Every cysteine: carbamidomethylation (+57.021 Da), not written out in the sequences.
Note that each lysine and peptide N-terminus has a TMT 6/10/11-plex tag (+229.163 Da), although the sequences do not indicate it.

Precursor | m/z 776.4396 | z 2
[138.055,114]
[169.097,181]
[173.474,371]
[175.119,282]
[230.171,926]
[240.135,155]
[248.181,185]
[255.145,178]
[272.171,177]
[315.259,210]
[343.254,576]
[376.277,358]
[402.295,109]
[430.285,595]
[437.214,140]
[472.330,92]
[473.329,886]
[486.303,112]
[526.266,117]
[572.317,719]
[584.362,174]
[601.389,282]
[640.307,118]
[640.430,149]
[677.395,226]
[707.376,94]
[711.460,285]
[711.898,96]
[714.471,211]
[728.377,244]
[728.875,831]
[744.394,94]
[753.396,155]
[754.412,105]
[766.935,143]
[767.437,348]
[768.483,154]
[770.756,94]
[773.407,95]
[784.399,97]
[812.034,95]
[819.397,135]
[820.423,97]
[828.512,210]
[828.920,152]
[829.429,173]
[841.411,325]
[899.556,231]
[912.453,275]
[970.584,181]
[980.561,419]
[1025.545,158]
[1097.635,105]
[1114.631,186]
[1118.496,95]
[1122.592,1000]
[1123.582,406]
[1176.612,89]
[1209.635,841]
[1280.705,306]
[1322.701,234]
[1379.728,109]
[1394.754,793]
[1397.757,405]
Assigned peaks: 175.119 -> y1, 272.171 -> y2, 572.317 -> y6, 784.399 -> y8, 841.411 -> y9, 912.453 -> y10, 1025.545 -> y11, 1122.592 -> y12, 1209.635 -> y13, 343.254 -> b1, 430.285 -> b2, 640.430 -> b4, 711.460 -> b5, 768.483 -> b6, 980.561 -> b8, 1280.705 -> b12, 255.145 -> y2-NH3, 315.259 -> a1, 402.295 -> a2, 767.437 -> precursor-H2O^2, 169.097 -> internal AP, 240.135 -> internal AAP, 230.171 -> whole tag
What it could be: {"LSPLAGPDSAAAPR": "firm"}
Molecular formula: C65[13C]4H115N18[15N]O21 | Precursor error: +1.7 ppm | Intensity explained: 48% | From protein: U3 small nucleolar RNA-associated protein 15 C-terminal domain-containing protein (CHLRE_03g196850v5, A0A2K3DYQ4) | Residues: 264-277 | Species: Chlamydomonas reinhardtii | Neutral mass: 1550.865 Da

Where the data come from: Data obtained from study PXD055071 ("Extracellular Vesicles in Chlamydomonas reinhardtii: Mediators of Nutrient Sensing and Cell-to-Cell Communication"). Origin (species): Chlamydomonas reinhardtii. Sample conditions: material: extracellular vesicles from culture medium. Proteins were cut into peptides with trypsin. Recorded with HCD fragmentation (instrument: Orbitrap Fusion).